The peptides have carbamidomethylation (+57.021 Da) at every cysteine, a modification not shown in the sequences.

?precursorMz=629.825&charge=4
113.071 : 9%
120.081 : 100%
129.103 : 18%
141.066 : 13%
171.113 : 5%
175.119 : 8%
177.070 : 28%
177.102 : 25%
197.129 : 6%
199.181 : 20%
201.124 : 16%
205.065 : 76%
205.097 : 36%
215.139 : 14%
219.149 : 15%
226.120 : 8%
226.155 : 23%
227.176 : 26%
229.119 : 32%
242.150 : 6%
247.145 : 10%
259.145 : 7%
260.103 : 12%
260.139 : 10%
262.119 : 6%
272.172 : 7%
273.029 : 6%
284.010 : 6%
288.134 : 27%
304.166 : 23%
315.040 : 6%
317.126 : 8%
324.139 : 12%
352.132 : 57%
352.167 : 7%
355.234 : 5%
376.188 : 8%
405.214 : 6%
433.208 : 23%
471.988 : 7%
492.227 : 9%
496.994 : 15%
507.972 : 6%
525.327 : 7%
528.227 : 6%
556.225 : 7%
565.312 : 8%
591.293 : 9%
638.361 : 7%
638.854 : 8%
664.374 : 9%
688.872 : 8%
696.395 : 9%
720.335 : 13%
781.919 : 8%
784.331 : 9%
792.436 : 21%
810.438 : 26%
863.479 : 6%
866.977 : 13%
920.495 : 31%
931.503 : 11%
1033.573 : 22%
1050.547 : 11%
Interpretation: M[Oxidation]GFGFVEIGSVTPKPQEGNPRPR
Certainty: 99%
Mods: oxidation on M1 | Molecular formula: C111H174N32O33S | Calculated monoisotopic mass: 2515.2642 Da | Matched intensity: 54% | Backbone bonds with an ion: 14 of 22 | Protein: Dihydroorotate dehydrogenase (quinone), mitochondrial (DHODH, Q02127) | Protein positions: 110-132 | Species: Homo sapiens | Observed mass: 2515.271 Da | Order not fixed by the main ion series: M1-G2, G4-F5, S10-V11, P13-K14, P15-E17, G18-N19, P20-R21
Interpreted peaks:
- imm(F), 120.08
- b2-CH4SO, 141.07
- y1, 175.12
- a2, 177.07
- b2, 205.07
- int GFG, 262.12
- y2, 272.17
- b3-CH4SO, 288.13
- int GFV, 304.17
- a3, 324.14
- b3, 352.13
- int FGF, 352.17
- int FVE, 376.19
- int GFVE, 433.21
- b5-CH4SO, 492.23
- y4, 525.33
- a5, 528.23
- b5, 556.23
- b6-CH4SO, 591.29
- y11 2+, 638.36
- y12 2+, 688.87
- y6, 696.40
- b7-CH4SO, 720.34
- y14 2+, 781.92
- b7, 784.33
- y15 2+, 810.44
- y16 2+, 866.98
- y17 2+, 931.50
- y9, 1050.55

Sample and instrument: The origin of the sample is Homo sapiens. Conditions of this sample: strain: HEK293T; material: cells; method: Q Exactive, data-dependent MS/MS. Cleaved with trypsin. The spectra were recorded with HCD fragmentation.